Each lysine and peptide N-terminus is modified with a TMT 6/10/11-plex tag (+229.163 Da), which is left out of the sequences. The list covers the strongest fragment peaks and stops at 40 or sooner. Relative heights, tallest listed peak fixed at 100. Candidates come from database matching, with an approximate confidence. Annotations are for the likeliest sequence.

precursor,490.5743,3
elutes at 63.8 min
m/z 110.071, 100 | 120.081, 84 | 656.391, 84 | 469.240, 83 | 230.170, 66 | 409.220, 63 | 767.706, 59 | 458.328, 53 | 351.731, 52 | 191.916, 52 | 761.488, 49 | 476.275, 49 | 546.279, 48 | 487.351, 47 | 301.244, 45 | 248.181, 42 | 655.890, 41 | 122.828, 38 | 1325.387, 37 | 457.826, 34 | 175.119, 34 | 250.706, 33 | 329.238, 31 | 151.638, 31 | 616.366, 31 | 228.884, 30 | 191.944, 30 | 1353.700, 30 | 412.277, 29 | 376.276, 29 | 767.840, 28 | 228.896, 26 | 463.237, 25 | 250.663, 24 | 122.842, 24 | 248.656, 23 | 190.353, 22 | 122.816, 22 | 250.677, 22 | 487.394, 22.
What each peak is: y1+ = 175.119; y3+ = 409.220; y4+ = 546.279; b1+ = 329.238; b2+ = 476.275; b2-CH4SO+ = 412.277; b4-CH4SO+ = 616.366; a1+ = 301.244; prec-CH4SO+++ = 469.240; immonium H = 110.071; immonium F = 120.081; tag ion = 230.170
Assignment: VM[Oxidation]FGEDHSFR (very strong)
Chemical formula: C62[13C]4H97N16[15N]O19S | Error: +2.6 ppm | Matched intensity: 40% | Backbone bonds with an ion: 5 of 9 | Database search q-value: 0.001 | Protein: DNA polymerase III PolC-type (polC, A0AB74IC53) | Protein's organism: Lacticaseibacillus rhamnosus | Neutral mass: 1468.701 Da | Residues the ladder does not order: F3-D6, S8-F9

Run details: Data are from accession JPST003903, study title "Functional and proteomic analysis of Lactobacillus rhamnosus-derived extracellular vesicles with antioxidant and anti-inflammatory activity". The analysed material came from Lacticaseibacillus rhamnosus. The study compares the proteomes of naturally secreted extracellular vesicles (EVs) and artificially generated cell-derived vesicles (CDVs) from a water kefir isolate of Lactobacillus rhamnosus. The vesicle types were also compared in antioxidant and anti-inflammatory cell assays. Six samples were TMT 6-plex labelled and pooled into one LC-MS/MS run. Vesicles lysed in 8 M urea, reduced with DTT, alkylated with iodoacetamide, trypsin digested, C18 desalted, TMT 6-plex labelled and pooled; nano-LC on PepMap C18 50 cm, 180 min gradient, Orbitrap Exploris 480. Experimental condition: strain: BS-Pro-8 (KCTC 15876BP); material: bacterial vesicles (extracellular vesicles and cell-derived vesicles, pooled); method: TMT 6-plex, nano-LC C18, Orbitrap Exploris 480; tmt channels: extracellular vesicles and cell-derived vesicles. Protein digestion was performed with trypsin. Tandem mass spectra were obtained by HCD.